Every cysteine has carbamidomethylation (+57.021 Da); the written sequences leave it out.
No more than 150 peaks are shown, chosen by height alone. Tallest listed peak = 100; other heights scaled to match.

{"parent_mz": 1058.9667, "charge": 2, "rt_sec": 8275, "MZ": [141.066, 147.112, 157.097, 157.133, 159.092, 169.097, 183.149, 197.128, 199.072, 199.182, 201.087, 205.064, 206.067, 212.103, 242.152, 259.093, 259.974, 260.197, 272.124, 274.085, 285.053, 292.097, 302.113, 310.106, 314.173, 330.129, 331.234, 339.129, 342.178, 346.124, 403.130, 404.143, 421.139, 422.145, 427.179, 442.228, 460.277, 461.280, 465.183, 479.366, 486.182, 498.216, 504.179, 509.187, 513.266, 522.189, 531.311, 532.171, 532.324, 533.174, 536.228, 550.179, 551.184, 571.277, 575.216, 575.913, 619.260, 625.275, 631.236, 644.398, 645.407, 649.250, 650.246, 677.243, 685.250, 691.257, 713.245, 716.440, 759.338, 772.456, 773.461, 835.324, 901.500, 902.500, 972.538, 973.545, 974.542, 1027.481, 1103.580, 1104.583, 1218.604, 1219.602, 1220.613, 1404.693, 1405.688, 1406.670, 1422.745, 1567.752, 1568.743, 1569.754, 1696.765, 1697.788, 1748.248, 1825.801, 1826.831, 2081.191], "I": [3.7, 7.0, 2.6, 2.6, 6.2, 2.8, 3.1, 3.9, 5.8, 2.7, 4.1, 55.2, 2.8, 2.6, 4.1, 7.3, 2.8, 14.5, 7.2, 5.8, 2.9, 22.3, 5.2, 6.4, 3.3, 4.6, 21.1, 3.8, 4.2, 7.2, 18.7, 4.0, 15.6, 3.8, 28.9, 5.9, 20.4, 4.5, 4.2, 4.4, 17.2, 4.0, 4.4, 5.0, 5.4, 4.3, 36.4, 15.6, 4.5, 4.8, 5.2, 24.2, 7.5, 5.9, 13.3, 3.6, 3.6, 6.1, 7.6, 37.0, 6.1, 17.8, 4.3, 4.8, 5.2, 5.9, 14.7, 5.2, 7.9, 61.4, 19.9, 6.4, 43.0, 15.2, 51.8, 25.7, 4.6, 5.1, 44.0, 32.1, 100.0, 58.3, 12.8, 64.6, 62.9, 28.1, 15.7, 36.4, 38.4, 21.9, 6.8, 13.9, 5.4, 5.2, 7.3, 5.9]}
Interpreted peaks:
147.112 y1
260.197 y2
331.234 y3
460.277 y4
531.311 y5
644.398 y6
772.456 y8
901.500 y9
972.538 y10
1103.580 y11
1218.604 y12
1404.693 y13
1567.752 y14
205.064 b2
292.097 b3
421.139 b4
550.179 b5
713.245 b6
141.066 b2-CH4SO
274.085 b3-H2O
403.130 b4-H2O
486.182 b5-CH4SO
532.171 b5-H2O
649.250 b6-CH4SO
835.324 b7-CH4SO
522.189 a5
685.250 a6
201.087 internal-AE
242.152 internal-GAL
259.093 internal-EE
272.124 internal-AEA
302.113 internal-WD
314.173 internal-LAE
346.124 internal-SEE
509.187 internal-SEEY
159.092 W immonium
206.067 b2 isotope
422.145 b4 isotope
461.280 y4 isotope
533.174 b5-H2O isotope
551.184 b5 isotope
645.407 y6 isotope
773.461 y8 isotope
902.500 y9 isotope
973.545 y10 isotope
974.542 y10 2nd isotope
1104.583 y11 isotope
1219.602 y12 isotope
1220.613 y12 2nd isotope
1405.688 y13 isotope
1568.743 y14 isotope
1569.754 y14 2nd isotope
Top hit: M[Oxidation]GSEEYWDMAEGALAEALK
Match confidence: high
Alternative assignments: -
Mods: oxidation on M1; Molecular formula: C91H137N21O33S2; Monoisotopic mass: 2115.9129 Da; Intensity explained: 80%; Backbone bonds with an ion: 16 of 18; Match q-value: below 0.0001; Neutral mass: 2115.919 Da; Residues the ladder does not order: M1-G2, G12-A13

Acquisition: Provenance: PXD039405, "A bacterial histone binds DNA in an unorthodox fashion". Sample details: organism: Bdellovibrio bacteriovorus; material: cells; extract: whole cell extract; method: Q Exactive, HCD, 120 min gradient. The digestion used trypsin. Fragmentation was done with HCD.